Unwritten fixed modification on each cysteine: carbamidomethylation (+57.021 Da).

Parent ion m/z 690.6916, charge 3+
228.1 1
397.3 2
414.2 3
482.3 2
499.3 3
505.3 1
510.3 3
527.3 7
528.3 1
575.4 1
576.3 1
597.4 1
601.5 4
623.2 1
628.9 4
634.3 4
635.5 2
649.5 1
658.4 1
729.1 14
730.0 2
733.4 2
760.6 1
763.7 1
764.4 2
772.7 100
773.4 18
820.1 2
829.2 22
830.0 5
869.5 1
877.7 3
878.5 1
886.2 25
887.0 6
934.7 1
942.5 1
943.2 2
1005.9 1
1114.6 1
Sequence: ADINISVRPENQVEFNPK
Chance of being right: 99%
Elemental formula: C90H144N26O30; Theoretical neutral mass: 2069.0542 Da; Precursor mass error: -0.6 ppm; Matched intensity: 75%
Fragment assignments: [(634.3, "y5"), (733.4, "y6"), (601.5, "y10^2"), (729.1, "y12^2"), (772.7, "y13^2"), (829.2, "y14^2"), (886.2, "y15^2"), (628.9, "y16^3"), (414.2, "b4"), (527.3, "b5"), (510.3, "b5-17"), (499.3, "a5"), (528.3, "b5+i"), (635.5, "y5+i")]

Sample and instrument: The study covers Mesomycoplasma hyopneumoniae 232 and Mycoplasma feriruminatoris. Sample conditions: strain: 232; material: cells; medium: Hayflick medium without glucose with 0.5% sodium pyruvate; time: 48 h growth. Protease used: trypsin. Acquisition details: instrument LTQ Orbitrap Velos, fragmentation CID. The fragment scans are low resolution (about ±0.5 m/z).